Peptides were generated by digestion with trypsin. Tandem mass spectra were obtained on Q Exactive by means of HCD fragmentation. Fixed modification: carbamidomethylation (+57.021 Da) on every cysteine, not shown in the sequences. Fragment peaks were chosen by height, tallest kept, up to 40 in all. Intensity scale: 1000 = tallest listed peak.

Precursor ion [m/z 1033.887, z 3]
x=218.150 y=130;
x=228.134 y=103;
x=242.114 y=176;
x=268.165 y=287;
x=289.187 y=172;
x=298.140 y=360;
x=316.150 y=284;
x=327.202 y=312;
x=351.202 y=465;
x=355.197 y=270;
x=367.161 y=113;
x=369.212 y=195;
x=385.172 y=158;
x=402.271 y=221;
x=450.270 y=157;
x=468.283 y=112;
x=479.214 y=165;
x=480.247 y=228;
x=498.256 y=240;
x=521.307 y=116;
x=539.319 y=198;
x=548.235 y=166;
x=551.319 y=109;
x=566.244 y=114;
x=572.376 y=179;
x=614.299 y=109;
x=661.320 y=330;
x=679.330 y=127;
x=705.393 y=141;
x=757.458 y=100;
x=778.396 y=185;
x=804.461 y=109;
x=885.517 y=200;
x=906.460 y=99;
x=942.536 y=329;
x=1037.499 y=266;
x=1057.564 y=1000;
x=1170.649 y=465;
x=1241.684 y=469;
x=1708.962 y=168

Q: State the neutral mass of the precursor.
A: The calculation (m/z − 1.00728) × 3 returns 3098.639 Da.

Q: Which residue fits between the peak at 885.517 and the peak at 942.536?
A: The two peaks differ by 57.019; this matches glycine (G), residue mass 57.021.

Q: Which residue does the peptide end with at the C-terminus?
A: Lysine [K].

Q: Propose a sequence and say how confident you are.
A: DSLYSIVQMPSGIPVATVAIN[Deamidated]GGANAGLLAAK
Confidence in the match: high

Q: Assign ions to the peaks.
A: y2 at 218.150 | internal VQ at 228.134 | internal PSG at 242.114 | internal GIP at 268.165 | y3 at 289.187 | b3-H2O at 298.140 | b3 at 316.150 | internal PSGI at 355.197 | internal PVAT at 369.212 | y4 at 402.271 | internal PVATV at 468.283 | b4 at 479.214 | internal PVATVA at 539.319 | b5-H2O at 548.235 | internal PSGIPV at 551.319 | b5 at 566.244 | y6 at 572.376 | b6-H2O at 661.320 | b6 at 679.330 | y8 at 757.458 | b7 at 778.396 | y10 at 885.517 | b8 at 906.460 | y11 at 942.536 | b9 at 1037.499 | y12 at 1057.564 | y13 at 1170.649 | y14 at 1241.684 | y19 at 1708.962

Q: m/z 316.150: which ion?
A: At m/z 316.150: b3, corresponding to the first 3 residues (DSL), charge 1+.

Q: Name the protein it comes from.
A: N5-carboxyaminoimidazole ribonucleotide mutase (purE, C7G6K0), residues 96 to 127.